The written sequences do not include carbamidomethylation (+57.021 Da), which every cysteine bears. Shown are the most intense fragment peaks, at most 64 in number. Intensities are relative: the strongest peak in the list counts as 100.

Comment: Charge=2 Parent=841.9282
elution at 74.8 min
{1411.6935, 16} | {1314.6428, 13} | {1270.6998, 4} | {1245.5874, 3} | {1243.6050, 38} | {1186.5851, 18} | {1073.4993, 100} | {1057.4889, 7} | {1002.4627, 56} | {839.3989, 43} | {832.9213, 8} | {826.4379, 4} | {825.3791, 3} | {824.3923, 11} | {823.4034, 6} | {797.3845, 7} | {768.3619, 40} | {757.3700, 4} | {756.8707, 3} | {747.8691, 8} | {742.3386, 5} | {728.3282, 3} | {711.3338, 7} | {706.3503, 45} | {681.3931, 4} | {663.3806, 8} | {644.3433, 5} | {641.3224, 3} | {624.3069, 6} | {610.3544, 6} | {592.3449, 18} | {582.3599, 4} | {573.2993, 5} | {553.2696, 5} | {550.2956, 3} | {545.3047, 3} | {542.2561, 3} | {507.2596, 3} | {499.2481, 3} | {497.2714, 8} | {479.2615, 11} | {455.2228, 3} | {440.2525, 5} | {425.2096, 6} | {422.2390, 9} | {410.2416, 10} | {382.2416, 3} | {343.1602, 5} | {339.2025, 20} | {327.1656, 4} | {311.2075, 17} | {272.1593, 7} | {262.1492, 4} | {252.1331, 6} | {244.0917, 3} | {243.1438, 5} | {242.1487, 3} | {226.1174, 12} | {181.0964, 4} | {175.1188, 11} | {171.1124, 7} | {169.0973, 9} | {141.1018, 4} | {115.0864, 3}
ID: LGTPAGIAYAGSAQYSR [high, 99%]
Modified residues: none | Formula: C74H115N21O24 | Monoisotopic mass: 1681.8424 Da | Mass error: -0.3 ppm | Bonds covered: 15 of 16 | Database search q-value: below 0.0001 | Precursor neutral mass: 1681.842 Da | Order not shown by the fragments: L1-G2
Fragment assignments: 1073.50 = y10, 1002.46 = y9, 706.35 = y14(2+), 839.40 = y8, 768.36 = y7, 1243.61 = y12, 339.20 = int. PAGI, 592.34 = b7-18, 1186.59 = y11, 1411.69 = y14, 1314.64 = y13, 226.12 = int. PAG, 175.12 = y1, 479.26 = b6-18, 410.24 = int. PAGIA, 422.24 = b5-18, 169.10 = int. PA, 747.87 = y15-18(2+), 663.38 = b8-18, 832.92 = p-18(2+), 497.27 = b6, 272.16 = b3, 711.33 = y6, 171.11 = b2, 624.31 = y5, 425.21 = y3, 610.35 = b7, 573.30 = int. PAGIAY, 440.25 = b5, 553.27 = y4, 757.37 = y15(2+) 13C, 681.39 = b8, 141.10 = int. PA-28, 262.15 = y2, 327.17 = int. GTPA, 826.44 = b9-18, 582.36 = a7, 756.87 = y15(2+), 242.15 = int. AGI

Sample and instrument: The protease used was trypsin. Fragment spectra were generated by HCD and measured on Orbitrap Exploris 480.